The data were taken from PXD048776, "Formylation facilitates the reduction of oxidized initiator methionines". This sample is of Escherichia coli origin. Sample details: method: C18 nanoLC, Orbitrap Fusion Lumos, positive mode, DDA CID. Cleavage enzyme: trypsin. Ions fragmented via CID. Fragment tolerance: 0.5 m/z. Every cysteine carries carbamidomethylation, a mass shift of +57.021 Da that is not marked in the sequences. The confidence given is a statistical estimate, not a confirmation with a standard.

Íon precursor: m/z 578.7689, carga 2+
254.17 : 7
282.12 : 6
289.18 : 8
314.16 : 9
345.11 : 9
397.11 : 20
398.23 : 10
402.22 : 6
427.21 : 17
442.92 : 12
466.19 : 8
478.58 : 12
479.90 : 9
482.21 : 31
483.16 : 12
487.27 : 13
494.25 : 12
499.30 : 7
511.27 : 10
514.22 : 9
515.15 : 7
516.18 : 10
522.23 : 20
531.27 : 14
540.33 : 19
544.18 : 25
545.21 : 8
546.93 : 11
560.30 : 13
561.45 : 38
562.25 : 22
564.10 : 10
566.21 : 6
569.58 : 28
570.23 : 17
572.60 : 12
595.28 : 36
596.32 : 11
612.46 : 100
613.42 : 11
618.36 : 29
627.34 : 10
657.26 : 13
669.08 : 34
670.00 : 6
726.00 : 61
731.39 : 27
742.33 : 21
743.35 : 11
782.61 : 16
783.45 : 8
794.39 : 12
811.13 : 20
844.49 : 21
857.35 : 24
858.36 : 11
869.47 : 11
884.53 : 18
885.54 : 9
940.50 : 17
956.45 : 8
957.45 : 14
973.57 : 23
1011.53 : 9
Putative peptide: EAVDFLHYY
Reliability: 99%
Modifications: none
Matched intensity: 26%
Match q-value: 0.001
Taxon: Escherichia coli
Measured neutral mass: 1155.523 Da
Peptide ends: one end was not made by the enzyme
Order not shown by the fragments: none
Explained peaks: b_3-H2O (282.12) | y_2 (345.11) | b_4-H2O (397.11) | y_3 (482.21) | y_3 iso1 (483.16) | y_8++ (514.22) | b_5-H2O (544.18) | b_5-H2O iso1 (545.21) | y_4 (595.28) | y_4 iso1 (596.32) | b_6-H2O (657.26) | y_5 (742.33) | y_5 iso1 (743.35) | b_7-H2O (794.39) | y_6 (857.35) | y_6 iso1 (858.36) | y_7 (956.45) | b_8-H2O (957.45)